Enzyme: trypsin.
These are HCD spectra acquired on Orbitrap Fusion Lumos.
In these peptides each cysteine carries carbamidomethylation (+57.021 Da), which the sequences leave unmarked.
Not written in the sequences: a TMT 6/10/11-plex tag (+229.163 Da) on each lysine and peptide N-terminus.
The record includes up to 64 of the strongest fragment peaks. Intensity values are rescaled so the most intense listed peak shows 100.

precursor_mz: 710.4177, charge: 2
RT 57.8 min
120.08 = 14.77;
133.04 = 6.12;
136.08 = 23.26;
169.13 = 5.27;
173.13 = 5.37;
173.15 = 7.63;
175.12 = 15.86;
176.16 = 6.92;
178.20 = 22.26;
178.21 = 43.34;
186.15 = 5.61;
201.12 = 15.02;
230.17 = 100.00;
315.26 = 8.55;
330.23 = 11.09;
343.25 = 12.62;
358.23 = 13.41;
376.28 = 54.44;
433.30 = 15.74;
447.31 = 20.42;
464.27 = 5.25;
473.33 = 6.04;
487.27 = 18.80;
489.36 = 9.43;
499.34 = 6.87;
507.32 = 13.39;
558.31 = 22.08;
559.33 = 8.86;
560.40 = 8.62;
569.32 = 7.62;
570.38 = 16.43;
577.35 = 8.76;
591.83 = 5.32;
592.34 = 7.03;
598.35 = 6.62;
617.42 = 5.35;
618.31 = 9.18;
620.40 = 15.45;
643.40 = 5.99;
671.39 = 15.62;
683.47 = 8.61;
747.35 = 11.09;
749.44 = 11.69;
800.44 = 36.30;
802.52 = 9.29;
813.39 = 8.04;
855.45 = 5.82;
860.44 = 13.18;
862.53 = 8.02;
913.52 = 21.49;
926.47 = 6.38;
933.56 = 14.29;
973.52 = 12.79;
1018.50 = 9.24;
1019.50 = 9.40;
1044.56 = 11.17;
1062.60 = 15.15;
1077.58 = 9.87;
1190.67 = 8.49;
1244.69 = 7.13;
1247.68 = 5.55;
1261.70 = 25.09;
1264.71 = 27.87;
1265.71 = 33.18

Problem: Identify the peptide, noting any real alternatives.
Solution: QEALELMK
How sure: 0.99
Other possibilities: none found

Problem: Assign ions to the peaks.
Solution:
y1: 376.28
y2: 507.32
y3: 620.40
y4: 749.44
y5: 862.53
y6: 933.56
y7: 1062.60
b1: 358.23
b2: 487.27
b3: 558.31
b4: 671.39
b5: 800.44
b6: 913.52
b7: 1044.56
a1: 330.23
a4: 643.40
intact tag: 230.17

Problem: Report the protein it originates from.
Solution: Biotinidase (Btd, Q8CIF4), residues 57 to 64.